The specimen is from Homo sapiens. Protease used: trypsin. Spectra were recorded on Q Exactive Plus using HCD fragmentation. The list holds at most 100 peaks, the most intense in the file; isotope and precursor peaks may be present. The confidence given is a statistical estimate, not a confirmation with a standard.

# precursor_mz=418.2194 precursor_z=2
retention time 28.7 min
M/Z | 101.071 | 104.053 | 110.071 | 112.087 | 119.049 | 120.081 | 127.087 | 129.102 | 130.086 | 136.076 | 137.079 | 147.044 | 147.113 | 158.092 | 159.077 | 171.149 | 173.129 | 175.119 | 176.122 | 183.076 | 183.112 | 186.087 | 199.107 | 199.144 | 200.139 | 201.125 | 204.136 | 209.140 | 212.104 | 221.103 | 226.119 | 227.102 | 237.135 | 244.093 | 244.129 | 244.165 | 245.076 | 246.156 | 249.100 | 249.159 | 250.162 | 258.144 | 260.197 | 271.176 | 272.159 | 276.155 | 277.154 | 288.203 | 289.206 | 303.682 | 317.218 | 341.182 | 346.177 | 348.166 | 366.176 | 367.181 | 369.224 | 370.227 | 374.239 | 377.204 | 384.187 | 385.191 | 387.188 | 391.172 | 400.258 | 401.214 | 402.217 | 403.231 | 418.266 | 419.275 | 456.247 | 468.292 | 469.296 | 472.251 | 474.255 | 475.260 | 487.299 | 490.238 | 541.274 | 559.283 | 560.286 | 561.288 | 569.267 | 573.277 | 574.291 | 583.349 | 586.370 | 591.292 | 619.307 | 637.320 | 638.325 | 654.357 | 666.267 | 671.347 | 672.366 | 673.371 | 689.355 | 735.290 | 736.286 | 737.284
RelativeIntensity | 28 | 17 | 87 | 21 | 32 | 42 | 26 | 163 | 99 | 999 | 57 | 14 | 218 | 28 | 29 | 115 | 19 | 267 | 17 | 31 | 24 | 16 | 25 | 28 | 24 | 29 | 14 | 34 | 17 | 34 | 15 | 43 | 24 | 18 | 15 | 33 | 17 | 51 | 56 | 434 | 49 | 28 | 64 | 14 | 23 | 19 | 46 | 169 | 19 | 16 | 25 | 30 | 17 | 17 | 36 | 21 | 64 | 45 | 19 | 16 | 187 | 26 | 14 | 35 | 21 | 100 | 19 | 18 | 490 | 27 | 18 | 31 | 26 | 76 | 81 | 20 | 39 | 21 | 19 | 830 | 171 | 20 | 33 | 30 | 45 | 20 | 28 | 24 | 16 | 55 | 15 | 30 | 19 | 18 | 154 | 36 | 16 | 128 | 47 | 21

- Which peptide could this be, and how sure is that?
  YLSAPER
Assignment confidence: very strong
Competing matches: none found

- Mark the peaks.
  112.087 → immonium R-NH3
136.076 → immonium Y
137.079 → immonium Y 13C
158.092 → y1-NH3
159.077 → int. SA
173.129 → int. LS-CO
175.119 → y1
176.122 → y1 13C
183.112 → int. LS-H2O
199.107 → int. PE-CO
201.125 → int. LS
227.102 → int. PE
249.159 → a2
250.162 → a2 13C
272.159 → int. LSA
277.154 → b2
346.177 → b3-H2O
384.187 → y3-NH3
385.191 → y3-NH3 13C
401.214 → y3
402.217 → y3 13C
472.251 → y4
541.274 → y5-H2O
559.283 → y5
560.286 → y5 13C
561.288 → y5 13C2
654.357 → y6-H2O
672.366 → y6
673.371 → y6 13C

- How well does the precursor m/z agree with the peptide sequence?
  Calculated m/z: 418.2191; error: +0.8 ppm.

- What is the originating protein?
  Homeobox protein Nkx-2.4 (NKX2-4, Q9H2Z4), residues 213 to 219 (shared; other genes: 7).

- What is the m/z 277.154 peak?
  m/z 277.154 is assigned as b2, that is, the first 2 residues (YL), charge 1+.